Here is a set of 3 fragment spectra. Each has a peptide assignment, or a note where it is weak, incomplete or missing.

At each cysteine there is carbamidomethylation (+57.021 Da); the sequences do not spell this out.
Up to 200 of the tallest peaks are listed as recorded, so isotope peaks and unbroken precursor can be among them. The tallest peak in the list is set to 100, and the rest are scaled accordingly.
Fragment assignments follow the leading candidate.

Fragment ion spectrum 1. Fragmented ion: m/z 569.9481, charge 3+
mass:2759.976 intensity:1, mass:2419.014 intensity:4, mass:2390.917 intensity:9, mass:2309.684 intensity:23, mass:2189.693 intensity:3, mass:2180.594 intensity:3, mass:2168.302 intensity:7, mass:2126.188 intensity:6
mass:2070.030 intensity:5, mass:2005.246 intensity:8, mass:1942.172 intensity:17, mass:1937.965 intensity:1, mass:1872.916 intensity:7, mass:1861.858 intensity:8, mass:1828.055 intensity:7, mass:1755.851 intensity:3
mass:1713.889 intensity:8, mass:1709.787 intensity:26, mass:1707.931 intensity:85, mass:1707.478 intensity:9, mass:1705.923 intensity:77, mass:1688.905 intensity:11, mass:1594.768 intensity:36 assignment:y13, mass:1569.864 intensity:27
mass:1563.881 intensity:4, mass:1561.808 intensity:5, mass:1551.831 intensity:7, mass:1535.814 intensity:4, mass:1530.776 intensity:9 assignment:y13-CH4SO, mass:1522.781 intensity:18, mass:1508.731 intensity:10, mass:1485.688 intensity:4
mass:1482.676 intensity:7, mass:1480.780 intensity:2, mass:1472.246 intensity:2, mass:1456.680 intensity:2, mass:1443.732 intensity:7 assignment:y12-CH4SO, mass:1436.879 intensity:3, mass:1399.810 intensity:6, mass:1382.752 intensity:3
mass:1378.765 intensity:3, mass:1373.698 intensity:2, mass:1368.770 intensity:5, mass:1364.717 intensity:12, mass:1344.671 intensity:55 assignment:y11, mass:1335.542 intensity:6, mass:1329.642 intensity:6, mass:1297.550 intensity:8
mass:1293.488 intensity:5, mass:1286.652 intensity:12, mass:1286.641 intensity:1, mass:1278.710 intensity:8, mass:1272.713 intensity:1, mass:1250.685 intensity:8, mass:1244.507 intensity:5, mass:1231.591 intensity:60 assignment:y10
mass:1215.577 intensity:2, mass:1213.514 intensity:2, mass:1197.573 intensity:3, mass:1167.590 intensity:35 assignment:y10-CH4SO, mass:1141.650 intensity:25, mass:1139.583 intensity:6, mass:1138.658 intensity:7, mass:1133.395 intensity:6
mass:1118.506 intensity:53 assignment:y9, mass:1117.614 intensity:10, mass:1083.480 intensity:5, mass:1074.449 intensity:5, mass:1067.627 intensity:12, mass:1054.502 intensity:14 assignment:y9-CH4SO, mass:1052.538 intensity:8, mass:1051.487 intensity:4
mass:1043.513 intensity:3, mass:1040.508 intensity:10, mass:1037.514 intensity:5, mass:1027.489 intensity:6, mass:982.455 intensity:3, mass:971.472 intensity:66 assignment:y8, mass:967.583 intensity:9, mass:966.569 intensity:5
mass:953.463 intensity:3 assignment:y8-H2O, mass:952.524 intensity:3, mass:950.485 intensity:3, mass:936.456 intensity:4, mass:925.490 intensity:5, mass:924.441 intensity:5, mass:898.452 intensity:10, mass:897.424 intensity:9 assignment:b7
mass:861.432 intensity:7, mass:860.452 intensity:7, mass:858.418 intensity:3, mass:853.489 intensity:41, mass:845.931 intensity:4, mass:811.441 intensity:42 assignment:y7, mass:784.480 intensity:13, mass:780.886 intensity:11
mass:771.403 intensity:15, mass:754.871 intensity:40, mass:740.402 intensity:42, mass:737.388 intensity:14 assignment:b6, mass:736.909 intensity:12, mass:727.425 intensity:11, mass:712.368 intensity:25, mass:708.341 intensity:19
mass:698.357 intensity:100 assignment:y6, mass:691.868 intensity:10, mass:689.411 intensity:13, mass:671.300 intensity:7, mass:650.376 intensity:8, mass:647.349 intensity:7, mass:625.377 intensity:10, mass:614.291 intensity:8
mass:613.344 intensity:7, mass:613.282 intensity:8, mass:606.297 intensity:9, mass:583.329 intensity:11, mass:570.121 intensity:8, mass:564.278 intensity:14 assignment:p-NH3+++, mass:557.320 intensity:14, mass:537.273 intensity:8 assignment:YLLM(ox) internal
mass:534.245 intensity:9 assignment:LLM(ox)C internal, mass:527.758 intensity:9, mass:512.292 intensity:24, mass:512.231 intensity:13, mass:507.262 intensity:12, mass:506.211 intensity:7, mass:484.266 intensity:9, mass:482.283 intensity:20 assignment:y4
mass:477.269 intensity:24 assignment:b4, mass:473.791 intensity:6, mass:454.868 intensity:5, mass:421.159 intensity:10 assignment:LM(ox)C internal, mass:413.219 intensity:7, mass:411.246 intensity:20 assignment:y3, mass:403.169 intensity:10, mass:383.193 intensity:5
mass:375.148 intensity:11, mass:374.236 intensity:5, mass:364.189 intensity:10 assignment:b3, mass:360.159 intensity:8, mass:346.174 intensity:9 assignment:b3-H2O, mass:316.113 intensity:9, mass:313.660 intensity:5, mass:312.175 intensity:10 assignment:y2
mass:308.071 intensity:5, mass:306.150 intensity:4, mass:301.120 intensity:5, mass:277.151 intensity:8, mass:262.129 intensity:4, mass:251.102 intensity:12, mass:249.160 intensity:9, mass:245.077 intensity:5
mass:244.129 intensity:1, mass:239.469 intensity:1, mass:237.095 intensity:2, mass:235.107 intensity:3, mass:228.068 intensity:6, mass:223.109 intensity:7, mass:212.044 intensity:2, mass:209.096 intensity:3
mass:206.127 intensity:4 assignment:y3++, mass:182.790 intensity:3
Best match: LSYLLM(ox)CLESAVHR
Estimated probability: 0.90
Share of listed intensity explained: 33%
Organism: Mus musculus
Measured neutral mass: 1706.822 Da

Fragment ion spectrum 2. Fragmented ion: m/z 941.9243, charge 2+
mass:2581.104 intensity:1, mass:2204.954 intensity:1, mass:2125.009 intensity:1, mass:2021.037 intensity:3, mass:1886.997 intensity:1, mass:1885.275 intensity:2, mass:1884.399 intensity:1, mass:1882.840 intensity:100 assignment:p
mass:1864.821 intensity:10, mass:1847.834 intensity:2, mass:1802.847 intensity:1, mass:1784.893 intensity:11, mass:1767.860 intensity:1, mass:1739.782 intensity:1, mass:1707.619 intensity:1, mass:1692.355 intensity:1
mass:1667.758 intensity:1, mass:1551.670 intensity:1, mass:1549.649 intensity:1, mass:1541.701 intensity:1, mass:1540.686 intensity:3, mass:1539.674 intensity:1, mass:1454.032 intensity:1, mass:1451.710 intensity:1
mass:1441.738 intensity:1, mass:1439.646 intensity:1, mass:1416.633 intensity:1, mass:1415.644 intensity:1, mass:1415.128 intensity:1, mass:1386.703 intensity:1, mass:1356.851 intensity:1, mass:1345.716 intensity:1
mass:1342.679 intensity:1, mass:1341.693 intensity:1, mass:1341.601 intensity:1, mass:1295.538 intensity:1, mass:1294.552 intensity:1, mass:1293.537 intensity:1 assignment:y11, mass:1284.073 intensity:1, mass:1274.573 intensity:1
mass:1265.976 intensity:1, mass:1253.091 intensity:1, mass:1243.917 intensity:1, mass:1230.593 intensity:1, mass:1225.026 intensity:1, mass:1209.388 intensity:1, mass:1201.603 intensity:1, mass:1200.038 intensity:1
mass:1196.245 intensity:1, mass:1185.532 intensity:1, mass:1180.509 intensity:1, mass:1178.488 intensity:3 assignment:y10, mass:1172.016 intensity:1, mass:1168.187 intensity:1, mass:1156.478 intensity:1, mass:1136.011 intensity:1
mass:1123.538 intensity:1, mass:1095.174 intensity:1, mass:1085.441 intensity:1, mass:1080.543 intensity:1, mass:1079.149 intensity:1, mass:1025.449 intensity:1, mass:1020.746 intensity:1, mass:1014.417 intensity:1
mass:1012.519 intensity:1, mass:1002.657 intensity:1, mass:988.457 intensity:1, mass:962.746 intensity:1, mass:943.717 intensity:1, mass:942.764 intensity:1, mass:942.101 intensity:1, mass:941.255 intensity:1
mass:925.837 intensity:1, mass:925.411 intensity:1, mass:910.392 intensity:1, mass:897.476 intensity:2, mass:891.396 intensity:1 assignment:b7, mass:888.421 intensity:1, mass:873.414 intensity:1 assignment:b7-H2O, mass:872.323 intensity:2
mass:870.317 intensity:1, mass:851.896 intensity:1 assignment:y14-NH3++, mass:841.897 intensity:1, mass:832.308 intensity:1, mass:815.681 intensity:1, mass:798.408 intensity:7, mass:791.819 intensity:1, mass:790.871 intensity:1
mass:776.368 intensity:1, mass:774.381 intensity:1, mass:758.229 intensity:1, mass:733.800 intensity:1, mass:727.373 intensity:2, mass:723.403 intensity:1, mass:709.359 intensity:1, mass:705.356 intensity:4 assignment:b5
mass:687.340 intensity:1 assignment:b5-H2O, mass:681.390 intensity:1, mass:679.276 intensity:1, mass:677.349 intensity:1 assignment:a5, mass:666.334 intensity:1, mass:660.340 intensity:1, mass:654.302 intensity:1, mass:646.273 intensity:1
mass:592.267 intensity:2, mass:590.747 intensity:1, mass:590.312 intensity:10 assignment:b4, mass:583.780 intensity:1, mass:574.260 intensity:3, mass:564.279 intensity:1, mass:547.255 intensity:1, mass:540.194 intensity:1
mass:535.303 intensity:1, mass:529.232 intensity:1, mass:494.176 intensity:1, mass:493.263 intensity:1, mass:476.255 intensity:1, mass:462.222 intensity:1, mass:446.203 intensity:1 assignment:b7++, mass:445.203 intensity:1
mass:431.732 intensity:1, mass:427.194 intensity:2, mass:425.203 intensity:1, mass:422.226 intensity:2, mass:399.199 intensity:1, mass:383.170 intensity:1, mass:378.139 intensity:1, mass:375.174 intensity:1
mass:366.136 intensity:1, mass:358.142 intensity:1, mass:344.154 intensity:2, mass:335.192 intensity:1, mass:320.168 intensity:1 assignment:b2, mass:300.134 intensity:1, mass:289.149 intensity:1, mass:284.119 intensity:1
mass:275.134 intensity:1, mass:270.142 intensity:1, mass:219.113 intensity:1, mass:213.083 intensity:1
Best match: YRNRDEGSYHVDESR
Estimated probability: 0.60
Lower-ranked matches: none of these [0.40]
Measured neutral mass: 1881.834 Da

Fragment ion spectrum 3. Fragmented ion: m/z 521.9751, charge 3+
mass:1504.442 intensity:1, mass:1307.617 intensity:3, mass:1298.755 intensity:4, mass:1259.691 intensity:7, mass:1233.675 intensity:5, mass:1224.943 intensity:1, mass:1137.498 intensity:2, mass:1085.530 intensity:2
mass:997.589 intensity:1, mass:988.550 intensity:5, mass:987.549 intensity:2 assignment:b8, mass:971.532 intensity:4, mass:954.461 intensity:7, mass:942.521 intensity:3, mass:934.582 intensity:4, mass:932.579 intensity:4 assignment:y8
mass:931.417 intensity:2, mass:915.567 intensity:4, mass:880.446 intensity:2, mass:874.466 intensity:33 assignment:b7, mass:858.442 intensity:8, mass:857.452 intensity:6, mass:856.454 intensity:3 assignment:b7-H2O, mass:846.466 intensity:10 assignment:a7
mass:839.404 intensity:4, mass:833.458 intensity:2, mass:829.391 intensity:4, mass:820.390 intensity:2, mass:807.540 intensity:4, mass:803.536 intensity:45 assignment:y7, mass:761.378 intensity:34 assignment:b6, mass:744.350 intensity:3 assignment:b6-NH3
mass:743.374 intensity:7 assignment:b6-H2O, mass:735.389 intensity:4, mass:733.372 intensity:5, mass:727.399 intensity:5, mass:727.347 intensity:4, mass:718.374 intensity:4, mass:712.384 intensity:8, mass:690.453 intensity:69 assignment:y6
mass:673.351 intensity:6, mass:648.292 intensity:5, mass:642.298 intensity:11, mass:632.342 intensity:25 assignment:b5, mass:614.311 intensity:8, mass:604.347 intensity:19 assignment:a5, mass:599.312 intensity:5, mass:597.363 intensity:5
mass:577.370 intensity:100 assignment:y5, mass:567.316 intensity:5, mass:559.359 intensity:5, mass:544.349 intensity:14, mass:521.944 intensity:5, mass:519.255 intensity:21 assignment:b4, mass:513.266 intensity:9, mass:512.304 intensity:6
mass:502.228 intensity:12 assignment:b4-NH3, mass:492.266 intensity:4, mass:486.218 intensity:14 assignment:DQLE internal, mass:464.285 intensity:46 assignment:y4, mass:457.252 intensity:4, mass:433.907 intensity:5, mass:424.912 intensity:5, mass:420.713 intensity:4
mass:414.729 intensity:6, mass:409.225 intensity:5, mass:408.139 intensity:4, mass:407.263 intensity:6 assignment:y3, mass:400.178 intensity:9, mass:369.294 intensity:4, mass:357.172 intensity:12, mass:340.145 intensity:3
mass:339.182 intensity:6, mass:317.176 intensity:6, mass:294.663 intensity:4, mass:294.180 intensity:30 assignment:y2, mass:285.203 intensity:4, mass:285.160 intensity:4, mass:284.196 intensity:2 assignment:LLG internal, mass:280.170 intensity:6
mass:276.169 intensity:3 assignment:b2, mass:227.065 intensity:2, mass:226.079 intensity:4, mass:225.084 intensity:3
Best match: FKDQLELLLGLFK
Estimated probability: 0.99
Share of listed intensity explained: 62%
Organism: Mus musculus
Measured neutral mass: 1562.903 Da

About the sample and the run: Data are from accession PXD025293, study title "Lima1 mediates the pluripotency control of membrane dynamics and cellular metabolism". Taxonomy: Mus musculus. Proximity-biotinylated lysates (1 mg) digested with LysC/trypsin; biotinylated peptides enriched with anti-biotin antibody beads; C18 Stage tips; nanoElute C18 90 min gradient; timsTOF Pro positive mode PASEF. The proteins were cleaved with trypsin. Instrument = timsTOF Pro. Note that fragments of known charge are reported as if singly charged.